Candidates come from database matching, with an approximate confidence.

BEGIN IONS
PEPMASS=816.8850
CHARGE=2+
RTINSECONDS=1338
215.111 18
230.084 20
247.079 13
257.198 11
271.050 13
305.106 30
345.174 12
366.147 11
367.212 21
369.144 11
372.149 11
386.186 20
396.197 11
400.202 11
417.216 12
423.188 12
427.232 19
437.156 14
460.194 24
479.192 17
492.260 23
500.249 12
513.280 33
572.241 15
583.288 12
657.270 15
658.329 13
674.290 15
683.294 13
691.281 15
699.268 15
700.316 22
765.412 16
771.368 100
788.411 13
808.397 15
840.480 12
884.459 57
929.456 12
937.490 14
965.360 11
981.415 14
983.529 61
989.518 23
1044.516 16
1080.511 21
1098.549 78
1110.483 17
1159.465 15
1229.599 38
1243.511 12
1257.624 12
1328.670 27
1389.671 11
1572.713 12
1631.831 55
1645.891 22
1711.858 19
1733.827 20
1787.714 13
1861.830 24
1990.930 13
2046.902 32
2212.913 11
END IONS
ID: KDQQEAALVDMVNDG
How sure: 99%
Modified residues: none | Chemical formula: C66H109N19O27S | Theoretical neutral mass: 1631.7461 Da | Mass error: +5.7 ppm | Bond coverage: 9 of 14 | From protein: Glutathione S-transferase P (GSTP1, P09211) | Position in protein: 82-96
What each peak is: y_3 (305.106), internal-DQQ (372.149), b_7(2+) (386.186), internal-DMVN (460.194), b_9(2+) (492.260), b_4 (500.249), b_6-NH3 (683.294), b_6 (700.316), b_7 (771.368), p-NH3(2+) (808.397), b_8 (884.459), b_9 (983.529), b_10-H2O (1080.511), b_10 (1098.549), b_11 (1229.599), b_12 (1328.670), y_13 (1389.671)

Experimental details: Sample origin: Homo sapiens. HLA-DQ affinity purification with SPVL3 antibody from cell pellets, acid elution, offline C18 RP-HPLC fractionation at pH 2 (2-min fractions), with iRT peptides added; nanoLC C18 gradient, TripleTOF 5600, positive mode IDA with CID. Experimental condition: run type: fraction series; strain: IHW09063; material: HLA-homozygous B lymphoblastoid cells; medium: RPMI with 15% fetal bovine serum and sodium pyruvate; extract: HLA-DQ-bound peptides (SPVL3 antibody affinity eluate); fraction: RP-HPLC fraction 21. No protease digestion was performed before the peptides were measured. Acquired on TripleTOF 5600.